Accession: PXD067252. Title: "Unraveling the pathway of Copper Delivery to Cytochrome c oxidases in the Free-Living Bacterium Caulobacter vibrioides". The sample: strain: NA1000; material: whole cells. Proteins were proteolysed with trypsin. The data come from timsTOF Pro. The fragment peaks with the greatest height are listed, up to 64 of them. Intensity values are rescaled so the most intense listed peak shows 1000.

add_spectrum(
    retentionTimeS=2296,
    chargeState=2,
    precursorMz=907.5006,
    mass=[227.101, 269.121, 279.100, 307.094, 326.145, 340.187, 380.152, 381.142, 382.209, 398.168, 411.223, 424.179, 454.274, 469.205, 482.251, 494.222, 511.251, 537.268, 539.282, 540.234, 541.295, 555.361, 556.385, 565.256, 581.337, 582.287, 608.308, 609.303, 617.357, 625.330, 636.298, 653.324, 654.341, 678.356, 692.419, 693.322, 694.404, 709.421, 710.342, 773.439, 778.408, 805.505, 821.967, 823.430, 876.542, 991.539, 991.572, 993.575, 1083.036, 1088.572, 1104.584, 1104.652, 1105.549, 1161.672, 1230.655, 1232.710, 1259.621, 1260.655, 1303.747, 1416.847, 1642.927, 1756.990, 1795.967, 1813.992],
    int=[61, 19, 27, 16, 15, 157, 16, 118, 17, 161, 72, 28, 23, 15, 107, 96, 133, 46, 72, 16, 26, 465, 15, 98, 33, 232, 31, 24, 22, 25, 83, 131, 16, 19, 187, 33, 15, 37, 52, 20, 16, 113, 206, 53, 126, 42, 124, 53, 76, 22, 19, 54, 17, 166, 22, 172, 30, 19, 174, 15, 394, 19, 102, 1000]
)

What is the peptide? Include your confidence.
{"GNPELAAGIDALHPAVLR": "high"}

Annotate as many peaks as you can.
[(227.101, "int PE"), (269.121, "b3"), (340.187, "int PEL"), (380.152, "b4-H2O"), (381.142, "b4-NH3"), (398.168, "b4"), (411.223, "int PELA"), (494.222, "b5-NH3"), (511.251, "b5"), (539.282, "int PELAAG"), (555.361, "y5"), (565.256, "b6-NH3"), (581.337, "y11^2"), (582.287, "b6"), (625.330, "a7"), (636.298, "b7-NH3"), (653.324, "b7"), (692.419, "y6"), (693.322, "b8-NH3"), (710.342, "b8"), (773.439, "y15^2"), (805.505, "y7"), (821.967, "y16^2"), (823.430, "b9"), (876.542, "y8"), (991.572, "y9"), (1104.652, "y10"), (1105.549, "b12-NH3"), (1161.672, "y11"), (1232.710, "y12"), (1303.747, "y13"), (1642.927, "y16"), (1813.992, "precursor")]

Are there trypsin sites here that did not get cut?
No.

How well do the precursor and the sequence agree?
The theoretical m/z is 907.4996, which gives an error of +1.1 ppm.

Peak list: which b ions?
b3, b4, b5, b6, b7, b8 and b9.